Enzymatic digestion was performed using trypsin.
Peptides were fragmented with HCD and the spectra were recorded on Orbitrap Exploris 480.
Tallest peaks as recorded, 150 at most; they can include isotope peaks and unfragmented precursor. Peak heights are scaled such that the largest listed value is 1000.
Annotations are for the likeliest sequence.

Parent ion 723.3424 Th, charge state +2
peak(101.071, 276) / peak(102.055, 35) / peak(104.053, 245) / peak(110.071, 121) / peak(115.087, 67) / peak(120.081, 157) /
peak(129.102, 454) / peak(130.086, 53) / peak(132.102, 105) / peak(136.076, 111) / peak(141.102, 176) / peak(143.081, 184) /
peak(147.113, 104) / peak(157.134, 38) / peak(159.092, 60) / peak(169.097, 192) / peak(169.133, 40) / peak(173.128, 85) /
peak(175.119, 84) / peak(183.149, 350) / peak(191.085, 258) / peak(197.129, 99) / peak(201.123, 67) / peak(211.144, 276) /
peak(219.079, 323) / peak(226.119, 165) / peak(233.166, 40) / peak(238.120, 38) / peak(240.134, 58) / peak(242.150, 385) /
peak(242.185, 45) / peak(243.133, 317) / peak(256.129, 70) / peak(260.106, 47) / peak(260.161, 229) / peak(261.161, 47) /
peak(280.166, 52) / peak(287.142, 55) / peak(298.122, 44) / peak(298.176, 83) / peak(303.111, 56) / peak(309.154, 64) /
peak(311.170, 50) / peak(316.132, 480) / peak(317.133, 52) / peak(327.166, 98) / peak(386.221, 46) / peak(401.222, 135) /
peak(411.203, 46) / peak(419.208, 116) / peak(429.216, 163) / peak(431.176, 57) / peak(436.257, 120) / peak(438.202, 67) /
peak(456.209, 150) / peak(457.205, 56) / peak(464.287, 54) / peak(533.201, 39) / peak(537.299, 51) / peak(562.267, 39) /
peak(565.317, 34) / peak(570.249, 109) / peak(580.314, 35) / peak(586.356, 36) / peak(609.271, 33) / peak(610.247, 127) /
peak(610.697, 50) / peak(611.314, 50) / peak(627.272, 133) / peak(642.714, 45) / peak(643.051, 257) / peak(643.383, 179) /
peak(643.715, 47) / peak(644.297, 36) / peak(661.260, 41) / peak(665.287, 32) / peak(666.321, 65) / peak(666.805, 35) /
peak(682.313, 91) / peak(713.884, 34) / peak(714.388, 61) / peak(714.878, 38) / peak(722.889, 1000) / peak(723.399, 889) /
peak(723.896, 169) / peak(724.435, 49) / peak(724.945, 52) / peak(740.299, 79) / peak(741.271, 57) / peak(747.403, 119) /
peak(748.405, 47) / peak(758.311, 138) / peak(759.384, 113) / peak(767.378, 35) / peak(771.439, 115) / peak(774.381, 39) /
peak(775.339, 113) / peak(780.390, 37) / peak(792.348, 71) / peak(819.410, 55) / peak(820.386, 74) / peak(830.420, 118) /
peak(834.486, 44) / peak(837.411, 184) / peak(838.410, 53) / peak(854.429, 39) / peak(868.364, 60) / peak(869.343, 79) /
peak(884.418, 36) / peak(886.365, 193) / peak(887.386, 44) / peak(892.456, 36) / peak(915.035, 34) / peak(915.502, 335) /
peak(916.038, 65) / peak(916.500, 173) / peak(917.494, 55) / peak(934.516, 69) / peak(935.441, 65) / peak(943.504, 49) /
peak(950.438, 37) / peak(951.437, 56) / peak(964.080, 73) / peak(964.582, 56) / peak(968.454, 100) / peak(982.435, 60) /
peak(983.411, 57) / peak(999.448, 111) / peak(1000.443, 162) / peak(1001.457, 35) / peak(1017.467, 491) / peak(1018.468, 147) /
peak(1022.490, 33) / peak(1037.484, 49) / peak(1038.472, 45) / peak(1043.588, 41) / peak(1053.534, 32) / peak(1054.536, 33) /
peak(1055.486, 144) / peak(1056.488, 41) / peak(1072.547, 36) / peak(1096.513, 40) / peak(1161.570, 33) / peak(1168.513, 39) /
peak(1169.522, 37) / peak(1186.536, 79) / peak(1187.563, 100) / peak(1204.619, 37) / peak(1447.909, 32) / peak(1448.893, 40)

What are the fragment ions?
132.102 is y1, 260.161 is y2, 562.267 is y5, 792.348 is y7, 1017.467 is y9, 219.079 is b2, 316.132 is b3, 429.216 is b4, 884.418 is b8, 1055.486 is b10, 242.150 is y2-H2O, 243.133 is y2-NH3, 999.448 is y9-H2O, 1000.443 is y9-NH3, 298.122 is b3-H2O, 411.203 is b4-H2O, 1168.513 is b11-H2O, 191.085 is a2, 401.222 is a4, 303.111 is int NGM, 309.154 is int PQT-H2O, 327.166 is int PQT, 436.257 is int PLPQ, 456.209 is int PQTE, 537.299 is int PLPQT, 570.249 is int PQTEN, 627.272 is int PQTENG, 101.071 is immonium Q, 102.055 is immonium E, 104.053 is immonium M, 317.133 is b3 iso1, 1018.468 is y9 iso1, 1056.488 is b10 iso1, 1169.522 is b11-H2O iso1

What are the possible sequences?
SMPLPQTENGMQL
Posterior probability: 0.99

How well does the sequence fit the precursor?
Theoretical m/z 723.3418; mass error +0.8 ppm.

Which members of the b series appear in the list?
b2, b3, b4, b8 and b10.

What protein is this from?
FHA domain containing protein (Amuc_0726, B2UQ28), residues 186 to 198.

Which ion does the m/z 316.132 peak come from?
m/z 316.132 is assigned as b3, that is, the first 3 residues (SMP), charge 1+.